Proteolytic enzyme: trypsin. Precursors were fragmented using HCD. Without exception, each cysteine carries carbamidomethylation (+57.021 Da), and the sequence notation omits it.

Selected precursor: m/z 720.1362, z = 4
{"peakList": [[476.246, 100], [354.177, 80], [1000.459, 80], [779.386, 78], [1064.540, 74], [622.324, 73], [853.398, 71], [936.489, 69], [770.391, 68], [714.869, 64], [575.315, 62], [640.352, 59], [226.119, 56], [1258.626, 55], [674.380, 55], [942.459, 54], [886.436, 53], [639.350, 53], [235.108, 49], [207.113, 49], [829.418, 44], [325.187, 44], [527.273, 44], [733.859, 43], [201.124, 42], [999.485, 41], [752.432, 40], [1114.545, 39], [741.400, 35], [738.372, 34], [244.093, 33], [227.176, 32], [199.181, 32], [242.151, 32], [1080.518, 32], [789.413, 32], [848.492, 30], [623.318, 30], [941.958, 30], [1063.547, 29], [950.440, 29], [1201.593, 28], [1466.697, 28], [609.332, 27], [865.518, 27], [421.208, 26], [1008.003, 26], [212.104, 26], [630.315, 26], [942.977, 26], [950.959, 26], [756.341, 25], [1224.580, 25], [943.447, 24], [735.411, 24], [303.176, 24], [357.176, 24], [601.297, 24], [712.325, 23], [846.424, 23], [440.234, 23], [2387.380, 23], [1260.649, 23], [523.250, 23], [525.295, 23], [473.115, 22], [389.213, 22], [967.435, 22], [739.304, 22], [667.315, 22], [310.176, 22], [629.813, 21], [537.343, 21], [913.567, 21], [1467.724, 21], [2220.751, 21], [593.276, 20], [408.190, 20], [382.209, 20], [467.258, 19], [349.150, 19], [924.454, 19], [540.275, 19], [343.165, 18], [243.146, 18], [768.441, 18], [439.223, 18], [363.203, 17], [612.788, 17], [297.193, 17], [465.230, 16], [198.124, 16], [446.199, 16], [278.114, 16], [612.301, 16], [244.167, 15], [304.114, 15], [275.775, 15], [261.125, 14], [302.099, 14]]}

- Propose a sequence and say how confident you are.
  SAGPINVILLQDVEGIGHQFDVVSVDR - very high, 99%

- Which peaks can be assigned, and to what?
  internal-AGP (226.119), internal-PIN (325.187), internal-LQD (357.176), internal-GPIN (382.209), y3 (389.213), y4 (476.246), b6-NH3 (523.250), internal-PINVI (537.343), b6 (540.275), y5 (575.315), y10++ (601.297), b7-NH3 (622.324), y11++ (629.813), y11++ 13C (630.315), b7 (639.350), y6 (674.380), y13++ (714.869), b8-NH3 (735.411), b8 (752.432), y14-H2O++ (770.391), y14++ (779.386), y7 (789.413), b9-NH3 (848.492), b9 (865.518), y16++ (886.436), y8 (936.489), y17-NH3++ (941.958), y17-NH3++ 13C (942.459), y19++ (1063.547), y9 (1064.540), y10 (1201.593), y11 (1258.626)
Further peaks fit a co-eluting peptide: AYNPYFPGGIISMPQQLFDEGIEYK (4+), giving b2 (235.108), y2 (310.176), b3 (349.150), y6 (738.372), b6 (756.341), y7 (853.398), b9 (967.435), y8 (1000.459), b10 (1080.518)